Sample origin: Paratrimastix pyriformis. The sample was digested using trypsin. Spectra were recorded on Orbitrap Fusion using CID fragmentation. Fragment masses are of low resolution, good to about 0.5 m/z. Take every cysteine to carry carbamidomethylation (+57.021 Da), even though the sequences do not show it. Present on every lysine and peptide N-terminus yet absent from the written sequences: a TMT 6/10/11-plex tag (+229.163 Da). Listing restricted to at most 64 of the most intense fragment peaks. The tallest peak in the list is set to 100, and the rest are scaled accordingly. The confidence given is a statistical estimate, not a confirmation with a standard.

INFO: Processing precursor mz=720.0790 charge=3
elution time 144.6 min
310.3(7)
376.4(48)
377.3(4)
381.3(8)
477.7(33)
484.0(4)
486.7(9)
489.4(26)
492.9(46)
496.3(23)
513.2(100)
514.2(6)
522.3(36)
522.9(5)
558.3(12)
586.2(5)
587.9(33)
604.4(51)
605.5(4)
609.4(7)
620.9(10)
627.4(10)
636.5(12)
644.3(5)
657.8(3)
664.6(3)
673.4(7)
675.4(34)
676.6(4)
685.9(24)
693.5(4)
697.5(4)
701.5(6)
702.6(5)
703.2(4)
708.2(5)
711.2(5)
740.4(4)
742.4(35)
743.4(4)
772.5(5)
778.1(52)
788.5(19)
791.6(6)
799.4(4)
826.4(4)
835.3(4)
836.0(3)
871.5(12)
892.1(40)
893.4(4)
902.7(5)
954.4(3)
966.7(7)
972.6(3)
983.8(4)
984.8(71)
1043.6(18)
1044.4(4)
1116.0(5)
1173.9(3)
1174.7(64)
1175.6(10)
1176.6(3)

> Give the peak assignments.
376.4 is y1, 489.4 is y2, 604.4 is y3, 675.4 is y4, 788.5 is y5, 984.8 is y7, 492.9 is y7 2+, 701.5 is b4, 772.5 is b5, 871.5 is b6, 972.6 is b7, 1043.6 is b8, 522.3 is b8 2+, 1174.7 is b9, 587.9 is b9 2+, 636.5 is b10 2+, 685.9 is b11 2+, 742.4 is b12 2+, 778.1 is b13 2+, 892.1 is b15 2+, 966.7 is y7-H2O, 627.4 is b10-H2O 2+, 673.4 is a4, 558.3 is y8 2+ or a3, 377.3 is y1 13C, 605.5 is y3 13C, 676.6 is y4 13C, 1175.6 is b9 13C

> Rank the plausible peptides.
QLDDAVTAMPVIADLK
Probability: 0.99
Competing matches: n/a

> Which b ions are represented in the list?
b4, b5, b6, b7, b8, b9, b10, b11, b12, b13 and b15.

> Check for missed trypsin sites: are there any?
No missed sites.

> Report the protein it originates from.
Uncharacterized protein (PAPYR_757, A0ABQ8UYV0), residues 147 to 162.